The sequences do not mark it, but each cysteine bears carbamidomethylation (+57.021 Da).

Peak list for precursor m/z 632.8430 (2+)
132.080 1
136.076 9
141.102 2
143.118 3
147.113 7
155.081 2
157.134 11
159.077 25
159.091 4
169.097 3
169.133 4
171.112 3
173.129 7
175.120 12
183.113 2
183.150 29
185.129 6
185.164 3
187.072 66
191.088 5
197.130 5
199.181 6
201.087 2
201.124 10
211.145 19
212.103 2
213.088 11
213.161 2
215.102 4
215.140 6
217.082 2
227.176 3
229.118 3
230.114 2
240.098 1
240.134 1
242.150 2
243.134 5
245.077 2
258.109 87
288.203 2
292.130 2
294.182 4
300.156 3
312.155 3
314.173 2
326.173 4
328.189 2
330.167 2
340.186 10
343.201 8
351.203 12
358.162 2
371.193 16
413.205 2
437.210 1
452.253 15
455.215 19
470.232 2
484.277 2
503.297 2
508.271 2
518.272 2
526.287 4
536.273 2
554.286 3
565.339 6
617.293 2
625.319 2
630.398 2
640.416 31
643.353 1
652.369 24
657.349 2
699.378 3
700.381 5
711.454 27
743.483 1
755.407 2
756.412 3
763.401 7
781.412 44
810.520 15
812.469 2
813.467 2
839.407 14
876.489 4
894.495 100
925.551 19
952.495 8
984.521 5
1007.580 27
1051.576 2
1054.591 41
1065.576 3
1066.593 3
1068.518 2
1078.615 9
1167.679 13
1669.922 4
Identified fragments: 147.113 (y1), 294.182 (y2), 351.203 (y3), 452.253 (y4), 565.339 (y5), 652.369 (y6), 781.412 (y7), 894.495 (y8), 1007.580 (y9), 1078.615 (y10), 187.072 (b2), 258.109 (b3), 371.193 (b4), 484.277 (b5), 763.401 (y7-H2O), 876.489 (y8-H2O), 240.098 (b3-H2O), 159.077 (a2), 230.114 (a3), 343.201 (a4), 157.134 (internal-AI-CO), 173.129 (internal-SL-CO), 183.113 (internal-SL-H2O), 185.129 (internal-AI), 197.130 (internal-LT-H2O), 199.181 (internal-IL-CO), 201.124 (internal-SL), 215.140 (internal-LT), 217.082 (internal-ES), 227.176 (internal-IL), 243.134 (internal-LE), 312.155 (internal-LES-H2O), 330.167 (internal-LES)
Top candidate: DAAILESLTGFK
Posterior probability: 0.99
PTMs: none
Theoretical neutral mass: 1263.6711 Da
Mass error: +0.3 ppm
Explained intensity: 57%
Protein's organism: Streptomyces rimosus
Measured neutral mass: 1263.671 Da

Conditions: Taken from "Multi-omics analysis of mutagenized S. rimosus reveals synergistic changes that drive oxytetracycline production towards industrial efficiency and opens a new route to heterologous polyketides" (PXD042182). Species of origin: Streptomyces rimosus subsp. rimosus. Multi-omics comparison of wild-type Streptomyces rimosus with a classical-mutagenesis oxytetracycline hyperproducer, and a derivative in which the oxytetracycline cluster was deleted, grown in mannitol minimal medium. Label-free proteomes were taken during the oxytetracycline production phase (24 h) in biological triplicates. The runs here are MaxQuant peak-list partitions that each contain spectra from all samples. The peptides come from proteins digested with trypsin. Recorded on Q Exactive HF. Charge deconvolution was applied to those fragments whose charge was readable.